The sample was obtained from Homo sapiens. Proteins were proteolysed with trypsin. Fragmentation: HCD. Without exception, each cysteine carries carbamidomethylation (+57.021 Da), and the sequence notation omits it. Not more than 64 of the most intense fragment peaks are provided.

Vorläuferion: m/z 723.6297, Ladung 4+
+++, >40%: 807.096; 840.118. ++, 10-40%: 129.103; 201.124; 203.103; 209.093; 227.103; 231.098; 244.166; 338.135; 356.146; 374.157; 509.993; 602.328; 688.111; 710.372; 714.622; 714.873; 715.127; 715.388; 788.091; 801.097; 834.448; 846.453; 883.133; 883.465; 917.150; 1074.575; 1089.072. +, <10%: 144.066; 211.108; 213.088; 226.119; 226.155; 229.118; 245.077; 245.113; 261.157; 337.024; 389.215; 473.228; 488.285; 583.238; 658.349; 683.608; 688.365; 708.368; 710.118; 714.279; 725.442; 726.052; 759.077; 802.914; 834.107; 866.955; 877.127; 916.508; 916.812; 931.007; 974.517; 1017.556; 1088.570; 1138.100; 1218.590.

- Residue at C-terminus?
  The residue is lysine (K).

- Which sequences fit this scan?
  1. [Acetyl]-TTEVGSVSEVKKDSSQLGTDATKEKPK	very high, 99%

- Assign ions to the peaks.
  y23+++ 807.096
y24+++ 840.118
b3 374.157
b3-H2O 356.146
b2-H2O 227.103
internal TE 231.098
y25+++ isotope 883.465
y2 244.166
y26+++ isotope 917.150
y25+++ 883.133
y10 1074.575
y20++ isotope 1089.072
internal TE-CO 203.103
y22+++ 788.091
y1-H2O 129.103
internal EV-CO 201.124
y20+++ 726.052
y20++ 1088.570
internal TE-H2O 213.088
b4 473.228
y26+++ 916.812
y16++ 866.955
y21+++ 759.077
y17++ 931.007
y15++ 802.914
y8 916.508
y21++ 1138.100
y9 1017.556
internal EV 229.118
y2-H2O 226.155
internal EV-H2O 211.108
b2 245.113
b1 144.066

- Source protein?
  Band 4.1-like protein 2 (EPB41L2, O43491), residues 2 to 28.

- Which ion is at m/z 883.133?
  The annotation at m/z 883.133 is y25+++, which stands for the last 25 residues (EVGSVSEVKKDSSQLGTDATKEKPK), charge 3+.

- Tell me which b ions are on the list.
  b1, b2, b3 and b4.

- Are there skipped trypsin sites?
  Uncut after K11, K12 and K23; total 3.